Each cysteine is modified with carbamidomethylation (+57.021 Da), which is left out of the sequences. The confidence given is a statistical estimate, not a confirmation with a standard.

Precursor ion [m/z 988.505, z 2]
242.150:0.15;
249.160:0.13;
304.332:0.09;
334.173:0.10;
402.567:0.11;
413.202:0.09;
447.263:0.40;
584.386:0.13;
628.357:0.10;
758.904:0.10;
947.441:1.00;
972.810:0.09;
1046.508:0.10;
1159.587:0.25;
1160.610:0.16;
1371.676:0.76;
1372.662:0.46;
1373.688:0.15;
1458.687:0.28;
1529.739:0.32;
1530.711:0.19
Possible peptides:
1. LYK[+42.0106]ASPDLVPMGEWTAR (85%)
2. other (15%)
Modified residues: acetylation on K3 | Molecular formula: C90H138N22O26S | Calculated monoisotopic mass: 1974.9873 Da | Intensity explained: 70% | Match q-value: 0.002 | Source protein: AP-2 complex subunit alpha-1 (AP2A1, O95782) | Location: 175-191 | Observed mass: 1974.995 Da
What each peak is:
y8+	947.441
y12+	1371.676
b3+	447.263
y14+	1529.739
y13+	1458.687
y10+	1159.587
internal K[+42.0106]A	242.150
a2+	249.160
y9+	1046.508
internal YK[+42.0106]	334.173
internal SPDL	413.202

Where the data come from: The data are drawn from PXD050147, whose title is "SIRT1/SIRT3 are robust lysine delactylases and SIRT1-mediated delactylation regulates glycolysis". Sample source (organism): Homo sapiens. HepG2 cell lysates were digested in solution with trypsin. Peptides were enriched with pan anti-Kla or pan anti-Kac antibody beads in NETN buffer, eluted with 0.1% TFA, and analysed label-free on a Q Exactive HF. Sample details: strain: HepG2; material: cells; health: hepatoblastoma; genotype: wild type; extract: lysine acetylation peptide enrichment (pan anti-Kac). Proteolysis: trypsin. How were the spectra acquired? On Q Exactive HF, using HCD.